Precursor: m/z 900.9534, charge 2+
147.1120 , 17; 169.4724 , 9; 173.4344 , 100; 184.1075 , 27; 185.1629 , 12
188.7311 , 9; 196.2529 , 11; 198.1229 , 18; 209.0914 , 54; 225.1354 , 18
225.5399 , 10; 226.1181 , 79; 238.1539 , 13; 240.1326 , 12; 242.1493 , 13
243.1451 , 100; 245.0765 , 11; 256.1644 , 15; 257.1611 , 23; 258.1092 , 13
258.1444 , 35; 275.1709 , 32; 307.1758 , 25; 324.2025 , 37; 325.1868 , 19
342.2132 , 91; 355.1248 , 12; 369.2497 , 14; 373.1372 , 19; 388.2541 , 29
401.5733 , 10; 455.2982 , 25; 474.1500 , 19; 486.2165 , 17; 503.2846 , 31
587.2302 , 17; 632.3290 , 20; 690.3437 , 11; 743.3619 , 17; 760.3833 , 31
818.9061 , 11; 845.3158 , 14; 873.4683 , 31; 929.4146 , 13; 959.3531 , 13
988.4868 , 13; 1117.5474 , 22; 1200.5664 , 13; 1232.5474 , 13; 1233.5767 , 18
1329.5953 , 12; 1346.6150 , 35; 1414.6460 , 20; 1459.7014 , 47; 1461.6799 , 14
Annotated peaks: 147.1120 is y(1); 225.1354 is b(2)-H2O; 226.1181 is b(2)-NH3; 242.1493 is int IQ; 243.1451 is b(2); 245.0765 is int DE; 257.1611 is y(2)-H2O; 258.1092 is int QE; 258.1444 is y(2)-NH3; 275.1709 is y(2); 324.2025 is b(3)-H2O; 325.1868 is b(3)-NH3; 342.2132 is b(3); 355.1248 is int QED-H2O; 373.1372 is int QED; 388.2541 is y(3); 455.2982 is b(4); 474.1500 is int NDED; 486.2165 is int EDIQ; 503.2846 is y(4); 632.3290 is y(5); 743.3619 is y(6)-NH3; 760.3833 is y(6); 818.9061 is b(14)-H2O++; 873.4683 is y(7); 988.4868 is y(8); 1117.5474 is y(9); 1232.5474 is y(10); 1329.5953 is y(11)-NH3; 1346.6150 is y(11); 1459.7014 is y(12)
Proposed sequence: NKVLNDEDIQEDIQK
Match confidence: 0.99
Other possibilities: none
Formula: C75H125N21O30
Monoisotopic mass: 1799.8901 Da
Precursor error: +1.2 ppm
Matched intensity: 65%
Cleavages seen: 13 of 14
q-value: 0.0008
Organism: Clostridioides difficile
Precursor neutral mass: 1799.892 Da

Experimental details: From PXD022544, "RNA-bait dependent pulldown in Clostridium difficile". Organism(s): Clostridioides difficile 630. Experimental condition: strain: 630; material: cell lysate; extract: RNA-bait pull-down eluate (streptavidin beads). Proteolytic enzyme: trypsin. The spectra come from Orbitrap Fusion, and fragmentation was by HCD.